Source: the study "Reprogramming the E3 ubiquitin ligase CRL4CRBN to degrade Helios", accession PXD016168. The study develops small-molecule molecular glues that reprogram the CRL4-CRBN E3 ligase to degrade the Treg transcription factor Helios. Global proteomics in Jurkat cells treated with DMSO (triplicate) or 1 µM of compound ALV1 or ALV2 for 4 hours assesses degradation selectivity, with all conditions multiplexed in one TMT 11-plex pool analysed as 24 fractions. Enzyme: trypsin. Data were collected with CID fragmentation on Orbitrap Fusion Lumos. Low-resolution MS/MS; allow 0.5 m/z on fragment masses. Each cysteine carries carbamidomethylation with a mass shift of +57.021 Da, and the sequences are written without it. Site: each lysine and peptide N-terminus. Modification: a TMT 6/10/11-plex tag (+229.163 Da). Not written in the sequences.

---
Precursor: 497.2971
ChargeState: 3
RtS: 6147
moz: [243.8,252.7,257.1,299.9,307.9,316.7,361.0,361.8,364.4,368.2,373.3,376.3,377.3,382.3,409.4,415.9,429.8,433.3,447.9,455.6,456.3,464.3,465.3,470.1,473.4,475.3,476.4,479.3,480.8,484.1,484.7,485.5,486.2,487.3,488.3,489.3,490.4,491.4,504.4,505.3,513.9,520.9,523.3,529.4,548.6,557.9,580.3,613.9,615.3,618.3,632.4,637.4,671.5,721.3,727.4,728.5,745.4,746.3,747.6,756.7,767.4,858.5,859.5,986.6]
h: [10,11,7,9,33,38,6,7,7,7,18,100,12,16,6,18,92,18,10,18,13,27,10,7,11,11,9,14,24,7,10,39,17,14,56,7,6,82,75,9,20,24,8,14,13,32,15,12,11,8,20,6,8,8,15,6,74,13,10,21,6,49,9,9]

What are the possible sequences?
{"LWTDIQQK": "98%"}

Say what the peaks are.
376.3 is y1, 429.8 is b5^2, 491.4 is prec-18^3, 504.4 is y2, 745.4 is b4 or y4, 858.5 is b5, 316.7 is y3^2, 557.9 is b7^2, 632.4 is y3, 373.3 is y4^2 or b4^2, 727.4 is b4-18, 529.4 is b2, 377.3 is y1 13C, 252.7 is y2^2, 615.3 is y3-17, 484.7 is b6-18^2, 986.6 is b6, 859.5 is b5 13C, 505.3 is y2 13C